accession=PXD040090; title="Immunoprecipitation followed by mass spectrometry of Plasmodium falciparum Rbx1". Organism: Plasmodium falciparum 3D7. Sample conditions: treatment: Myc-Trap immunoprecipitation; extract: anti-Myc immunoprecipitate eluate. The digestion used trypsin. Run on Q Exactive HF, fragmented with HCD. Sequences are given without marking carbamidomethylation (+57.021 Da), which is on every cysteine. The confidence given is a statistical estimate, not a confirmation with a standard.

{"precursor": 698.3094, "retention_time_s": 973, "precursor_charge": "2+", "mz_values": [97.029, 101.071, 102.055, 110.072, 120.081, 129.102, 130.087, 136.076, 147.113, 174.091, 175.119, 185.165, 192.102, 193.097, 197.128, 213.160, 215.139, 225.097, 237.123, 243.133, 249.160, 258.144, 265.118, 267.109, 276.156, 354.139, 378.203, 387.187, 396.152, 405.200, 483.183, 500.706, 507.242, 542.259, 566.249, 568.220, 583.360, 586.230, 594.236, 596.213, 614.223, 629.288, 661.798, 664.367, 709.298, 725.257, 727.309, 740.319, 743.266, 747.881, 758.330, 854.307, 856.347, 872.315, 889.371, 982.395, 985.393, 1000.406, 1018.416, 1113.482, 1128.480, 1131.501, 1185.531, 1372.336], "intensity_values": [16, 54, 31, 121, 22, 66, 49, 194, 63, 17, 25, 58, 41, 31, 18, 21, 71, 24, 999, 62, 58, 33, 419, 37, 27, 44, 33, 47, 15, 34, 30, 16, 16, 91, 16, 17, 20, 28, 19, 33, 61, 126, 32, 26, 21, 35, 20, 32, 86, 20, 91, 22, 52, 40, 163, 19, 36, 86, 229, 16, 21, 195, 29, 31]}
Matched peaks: y(1) +K = 147.113 | y(2) +E = 276.156 | y(3) +E = 405.200 | y(4) +H = 542.259 | y(5) +S = 629.288 | y(6) +E = 758.330 | y(7) +M = 889.371 | y(8) +E = 1018.416 | y(9) +I = 1131.501 | y(9)(2+) = 566.249 | b(2) +TY = 265.118 | b(3) +I = 378.203 | b(4) +E = 507.242 | y(1)-18 = 129.102 | y(1)-17 = 130.087 | y(2)-18 = 258.144 | y(3)-18 = 387.187 | y(6)-18 = 740.319 | y(8)-18 = 1000.406 | y(8)-18(2+) = 500.706 | y(9)-18 = 1113.482 | a(2) = 237.123 | int(IE-28) = 215.139 | int(SH) = 225.097 | int(IE) = 243.133 | int(HE) = 267.109 | int(ESH) = 354.139 | int(HEE) = 396.152 | int(ESHE) = 483.183 | imm(E) = 102.055 | imm(H) = 110.072 | imm(Y) = 136.076
Sequence: TYIEMESHEEK (very strong)
Modifications: none
Molecular formula: C59H90N14O23S
Precursor error: +1.3 ppm
Explained intensity: 77%
Bonds covered: 9 of 10
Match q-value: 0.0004
Measured neutral mass: 1394.604 Da
Stretches of unproven order: T1-Y2